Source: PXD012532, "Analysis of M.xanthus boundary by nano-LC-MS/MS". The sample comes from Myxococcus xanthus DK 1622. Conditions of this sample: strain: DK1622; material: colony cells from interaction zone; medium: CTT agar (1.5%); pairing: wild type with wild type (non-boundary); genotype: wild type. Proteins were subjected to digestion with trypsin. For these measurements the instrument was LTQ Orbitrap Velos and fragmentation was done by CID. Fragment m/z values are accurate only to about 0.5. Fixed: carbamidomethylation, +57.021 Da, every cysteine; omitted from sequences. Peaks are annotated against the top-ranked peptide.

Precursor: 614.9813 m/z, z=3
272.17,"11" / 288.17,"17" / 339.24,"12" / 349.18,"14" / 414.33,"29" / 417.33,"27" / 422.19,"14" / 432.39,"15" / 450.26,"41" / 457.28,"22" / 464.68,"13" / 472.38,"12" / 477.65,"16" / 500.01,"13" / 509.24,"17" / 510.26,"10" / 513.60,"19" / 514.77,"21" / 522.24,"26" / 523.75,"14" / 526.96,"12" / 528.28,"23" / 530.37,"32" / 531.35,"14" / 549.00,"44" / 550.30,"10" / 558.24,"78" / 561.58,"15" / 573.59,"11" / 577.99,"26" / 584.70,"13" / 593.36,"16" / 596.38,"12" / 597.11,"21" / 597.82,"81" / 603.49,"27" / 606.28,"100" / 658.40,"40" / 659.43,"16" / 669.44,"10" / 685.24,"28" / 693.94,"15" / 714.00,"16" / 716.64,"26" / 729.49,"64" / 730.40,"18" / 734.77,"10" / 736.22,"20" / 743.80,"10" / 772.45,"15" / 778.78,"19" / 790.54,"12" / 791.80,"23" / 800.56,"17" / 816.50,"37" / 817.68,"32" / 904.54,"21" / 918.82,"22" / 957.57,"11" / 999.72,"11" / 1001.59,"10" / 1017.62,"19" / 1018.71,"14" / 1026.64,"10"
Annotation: 288.17 [y2], 417.33 [y3], 457.28 [b5], 522.24 [b11++], 528.28 [b6], 530.37 [y4], 531.35 [y4 13C], 549.00 [b12-H2O++], 558.24 [b12++], 593.36 [b13++], 658.40 [y5], 659.43 [y5 13C], 693.94 [y13++], 714.00 [b15++], 729.49 [y6], 730.40 [y6 13C], 800.56 [y7]
Suggested sequence: AASQVANGENTAAQLEIR
Estimated probability: 0.99
Lower-ranked matches: none found
PTMs: none
Theoretical neutral mass: 1841.9232 Da
Mass error: -0.6 ppm
Backbone bonds with an ion: 8 of 17
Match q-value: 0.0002
Order not fixed by the main ion series: A1-V5, N7-T11, I17-R18